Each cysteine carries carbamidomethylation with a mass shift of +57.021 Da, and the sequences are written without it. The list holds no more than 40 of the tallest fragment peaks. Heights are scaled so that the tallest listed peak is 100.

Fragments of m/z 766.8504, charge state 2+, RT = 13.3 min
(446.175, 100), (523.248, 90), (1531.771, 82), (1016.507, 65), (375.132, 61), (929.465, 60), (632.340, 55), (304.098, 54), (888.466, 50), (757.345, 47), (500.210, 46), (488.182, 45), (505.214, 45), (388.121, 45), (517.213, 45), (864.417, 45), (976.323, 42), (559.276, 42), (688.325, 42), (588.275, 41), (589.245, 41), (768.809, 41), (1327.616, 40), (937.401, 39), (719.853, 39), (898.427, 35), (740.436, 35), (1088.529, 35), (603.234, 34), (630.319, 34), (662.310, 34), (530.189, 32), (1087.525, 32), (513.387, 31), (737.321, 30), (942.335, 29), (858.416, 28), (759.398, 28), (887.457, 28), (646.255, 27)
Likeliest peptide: GMDAAAEQQQGGLEK - 90%
Mods: none; Molecular formula: C61H101N19O25S; Explained intensity: 29%; Source protein: Large ribosomal subunit protein bL9c (CHLRE_06g307950v5, A0A2K3DRF9); Organism: Chlamydomonas reinhardtii; Observed mass: 1531.686 Da; Residues whose order the peaks leave open: G1-D3, Q9-K15
Labelled peaks: 304.098 (b3) | 375.132 (b4) | 446.175 (b5) | 517.213 (b6) | 646.255 (b7) | 759.398 (y7) | 887.457 (y8) | 1016.507 (y9) | 1087.525 (y10) | 1088.529 (y10 isotope) | 1327.616 (y13-17)

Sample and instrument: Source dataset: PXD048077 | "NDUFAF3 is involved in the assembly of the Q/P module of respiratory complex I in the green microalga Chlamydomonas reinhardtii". The sample was taken from Chlamydomonas reinhardtii. Conditions of this sample: material: purified mitochondria; extract: immunoprecipitation eluate. Proteolytic enzyme: trypsin. The instrument used was Q Exactive.